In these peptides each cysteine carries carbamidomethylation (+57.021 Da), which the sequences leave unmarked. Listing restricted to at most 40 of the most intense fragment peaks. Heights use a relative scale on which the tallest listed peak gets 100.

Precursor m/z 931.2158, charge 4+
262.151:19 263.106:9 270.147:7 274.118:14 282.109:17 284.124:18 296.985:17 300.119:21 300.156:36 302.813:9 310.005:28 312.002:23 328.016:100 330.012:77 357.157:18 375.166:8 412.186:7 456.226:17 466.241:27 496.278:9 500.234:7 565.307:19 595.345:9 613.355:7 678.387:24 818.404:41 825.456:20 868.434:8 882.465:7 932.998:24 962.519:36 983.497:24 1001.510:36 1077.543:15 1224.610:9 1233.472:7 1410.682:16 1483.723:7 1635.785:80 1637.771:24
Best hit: LGELTVTDATPDSLSLSWTVPEGQFDHFLVQYR, 90%
Elemental formula: C169H253N41O54 | Theoretical neutral mass: 3720.8312 Da | Explained intensity: 56% | Cleavages seen: 11 of 32 | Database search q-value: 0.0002
Matched peaks: 274.118 (internal-SW), 282.109 (internal-PDS-H2O), 284.124 (internal-PEG), 300.119 (internal-PDS), 300.156 (b3), 357.157 (internal-SWT-H2O), 375.166 (internal-SWT), 466.241 (y3), 496.278 (b5-H2O), 500.234 (internal-PDSLS), 565.307 (y4), 595.345 (b6-H2O), 613.355 (b6), 678.387 (y5), 818.404 (y13 2+), 825.456 (y6), 882.465 (b9-H2O), 962.519 (y7), 983.497 (b10-H2O), 1001.510 (b10), 1077.543 (y8), 1224.610 (y9), 1635.785 (y13)

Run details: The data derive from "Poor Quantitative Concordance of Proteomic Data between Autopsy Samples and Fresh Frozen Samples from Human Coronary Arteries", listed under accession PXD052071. Organism(s): Homo sapiens. Sample conditions: material: left anterior descending coronary artery, distal segment. Proteins were digested with trypsin. Spectra from Q Exactive HF, fragmentation method HCD.